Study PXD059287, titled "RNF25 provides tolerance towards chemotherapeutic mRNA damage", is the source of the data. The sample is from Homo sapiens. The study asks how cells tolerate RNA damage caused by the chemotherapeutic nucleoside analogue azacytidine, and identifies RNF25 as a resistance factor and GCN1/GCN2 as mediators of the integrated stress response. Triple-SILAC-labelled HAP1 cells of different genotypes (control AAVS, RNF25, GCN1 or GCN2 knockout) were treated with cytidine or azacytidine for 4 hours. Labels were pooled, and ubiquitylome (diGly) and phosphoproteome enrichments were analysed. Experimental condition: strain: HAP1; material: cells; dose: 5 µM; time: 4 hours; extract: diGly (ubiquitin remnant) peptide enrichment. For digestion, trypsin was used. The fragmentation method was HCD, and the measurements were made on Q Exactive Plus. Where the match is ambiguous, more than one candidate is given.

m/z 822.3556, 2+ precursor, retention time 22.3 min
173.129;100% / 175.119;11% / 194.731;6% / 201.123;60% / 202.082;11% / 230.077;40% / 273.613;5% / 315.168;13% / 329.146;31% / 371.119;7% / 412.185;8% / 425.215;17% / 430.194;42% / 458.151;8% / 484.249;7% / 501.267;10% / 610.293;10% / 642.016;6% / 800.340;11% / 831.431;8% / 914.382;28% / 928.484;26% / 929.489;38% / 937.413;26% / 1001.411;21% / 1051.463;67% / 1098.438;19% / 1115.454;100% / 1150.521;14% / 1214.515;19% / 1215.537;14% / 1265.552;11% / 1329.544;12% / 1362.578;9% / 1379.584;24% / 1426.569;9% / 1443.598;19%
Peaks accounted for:
173.13 a2
175.12 y1
201.12 b2
202.08 internal NS
230.08 internal ND
315.17 b3
329.15 internal VND
412.19 b4-H2O
425.22 y3
430.19 b4
800.34 y6
914.38 y7
937.41 y8-CH4SO
1001.41 y8
1098.44 y9-NH3
1115.45 y9
1150.52 y10-CH4SO
1214.52 y10
1265.55 y11-CH4SO
1329.54 y11
1426.57 y12-NH3
1443.60 y12
Top hit: TVNDVNSNNNM[Oxidation]SYR (0.99)
PTMs: oxidation on M11 | Matched intensity: 72% | Backbone bonds with an ion: 9 of 13 | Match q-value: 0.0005 | Taxon: Homo sapiens | Observed mass: 1642.697 Da